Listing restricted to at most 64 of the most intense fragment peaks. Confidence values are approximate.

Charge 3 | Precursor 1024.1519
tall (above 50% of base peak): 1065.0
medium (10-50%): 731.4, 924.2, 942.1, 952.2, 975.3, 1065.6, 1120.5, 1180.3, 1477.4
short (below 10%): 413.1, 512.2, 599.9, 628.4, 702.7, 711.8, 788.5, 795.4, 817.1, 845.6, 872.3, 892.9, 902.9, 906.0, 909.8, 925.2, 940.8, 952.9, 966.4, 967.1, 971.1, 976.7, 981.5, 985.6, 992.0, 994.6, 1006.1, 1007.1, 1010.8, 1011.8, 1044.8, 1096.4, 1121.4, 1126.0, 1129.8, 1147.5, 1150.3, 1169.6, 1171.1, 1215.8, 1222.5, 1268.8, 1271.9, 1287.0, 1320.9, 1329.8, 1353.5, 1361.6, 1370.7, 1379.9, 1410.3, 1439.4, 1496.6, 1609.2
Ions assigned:
1065.0 y(21)++
731.4 y(14)++
1120.5 y(22)-H2O++
952.2 y(19)++
975.3 b(20)++
1180.3 y(23)++
992.0 p-H3PO4+++
1129.8 y(22)++
1215.8 y(24)++
1329.8 y(26)++
1496.6 b(15)
795.4 b(8)-H2O
413.1 b(4)
Top candidate: [Acetyl]-ATVVVEATEPEPSGSIGNPAASTS[Phospho]PSLSHR
Chance of being right: 45%
Lower-ranked matches: [Acetyl]-ATVVVEATEPEPSGSIGNPAASTSPSLS[Phospho]HR (20%); [Acetyl]-ATVVVEATEPEPSGSIGNPAASTSPS[Phospho]LSHR (10%); [Acetyl]-ATVVVEATEPEPSGSIGNPAAS[Phospho]TSPSLSHR (10%)
Species: Mus musculus
Measured neutral mass: 3069.434 Da

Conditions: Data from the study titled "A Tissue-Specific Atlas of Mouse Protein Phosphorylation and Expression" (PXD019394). Biological source: Mus musculus. Sample details: run type: fraction series; material: testis; extract: phosphopeptides, SCX-IMAC enrichment; fraction: 3. The protease here was trypsin. Note that the data were acquired on LTQ Orbitrap with CID fragmentation. Fragments were measured at unit resolution, so match them within 0.5 m/z.